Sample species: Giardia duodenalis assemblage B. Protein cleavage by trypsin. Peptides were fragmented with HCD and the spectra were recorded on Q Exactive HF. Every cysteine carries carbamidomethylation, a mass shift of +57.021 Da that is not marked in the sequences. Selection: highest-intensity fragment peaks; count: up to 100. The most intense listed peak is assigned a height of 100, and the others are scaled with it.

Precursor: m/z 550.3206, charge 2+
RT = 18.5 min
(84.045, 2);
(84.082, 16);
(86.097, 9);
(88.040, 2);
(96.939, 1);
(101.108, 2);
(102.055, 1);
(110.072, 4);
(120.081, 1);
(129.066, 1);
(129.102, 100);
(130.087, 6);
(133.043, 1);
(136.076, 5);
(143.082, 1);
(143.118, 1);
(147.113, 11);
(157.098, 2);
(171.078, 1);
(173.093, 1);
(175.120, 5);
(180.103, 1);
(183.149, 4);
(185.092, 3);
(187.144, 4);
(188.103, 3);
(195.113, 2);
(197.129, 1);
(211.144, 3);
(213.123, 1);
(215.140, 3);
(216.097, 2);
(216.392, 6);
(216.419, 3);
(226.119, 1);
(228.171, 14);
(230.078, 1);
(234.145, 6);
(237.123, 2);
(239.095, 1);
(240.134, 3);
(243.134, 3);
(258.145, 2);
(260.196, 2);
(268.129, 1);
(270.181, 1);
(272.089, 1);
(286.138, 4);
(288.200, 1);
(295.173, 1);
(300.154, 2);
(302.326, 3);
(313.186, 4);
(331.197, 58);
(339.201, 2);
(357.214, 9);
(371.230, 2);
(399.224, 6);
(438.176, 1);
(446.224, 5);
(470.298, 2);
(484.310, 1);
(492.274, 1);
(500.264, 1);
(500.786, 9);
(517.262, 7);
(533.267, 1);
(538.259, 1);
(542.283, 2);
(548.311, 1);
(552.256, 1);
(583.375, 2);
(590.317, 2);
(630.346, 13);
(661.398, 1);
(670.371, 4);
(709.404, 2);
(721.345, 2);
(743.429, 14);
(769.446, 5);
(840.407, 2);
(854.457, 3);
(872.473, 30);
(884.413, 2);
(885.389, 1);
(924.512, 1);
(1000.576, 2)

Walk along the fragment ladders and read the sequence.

Neutral precursor mass: 1098.627 Da, from m/z 550.3206 at charge 2+.

Start at 19.018 (water plus a proton) and follow the y series from the C-terminus:
y1 147.113: +128.095 = K
y2 234.145: +87.032 = S
y3 331.197: +97.052 = P
y4 446.224: +115.027 = D
y5 517.262: +71.038 = A
y6 630.346: +113.084 = L/I
y7 743.429: +113.083 = L/I
y8 872.473: +129.044 = E
y9 1000.576: +128.103 = K
Mass difference, last y ion to MH+: 99.06 = V

Reading the b ions from the N-terminus, with a proton (1.007) as the start:
b2 228.171: +227.164 = possibly K + V (order not shown)
b3 357.214: +129.043 = E
b4 470.298: +113.084 = L/I
b 769.446: +299.148 = possibly L/I + W (order not shown)
What remains between the final b ion and the whole peptide (MH+, less water)? 312.18 = an unresolved gap

Match = VKEILADPSK, mass (calc.) = 1098.628 Da. The mass differences alone cannot distinguish L from I.

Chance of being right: 0.99
Explained peaks: y1 (147.113), y2 (234.145), y3 (331.197), y4 (446.224), y5 (517.262), y6 (630.346), y7 (743.429), y8 (872.473), y9 (1000.576), y9^2 (500.786), b2 (228.171), b3 (357.214), b4 (470.298), b7 (769.446), y1-H2O (129.102), y1-NH3 (130.087), y3-H2O (313.186), y8-H2O (854.457), y9-NH3^2 (492.274), b2-NH3 (211.144), b3-H2O (339.201), int. PS-CO (157.098), int. PS (185.092), int. EI-CO (215.140), int. KE-H2O (240.134), int. EI (243.134), int. KE (258.145), int. LAD (300.154), int. KEI (371.230), int. KEIL (484.310), immonium E-H2O (84.045), immonium K-NH3 (84.082), immonium L/I (86.097), immonium D (88.040), immonium K (101.108), immonium E (102.055)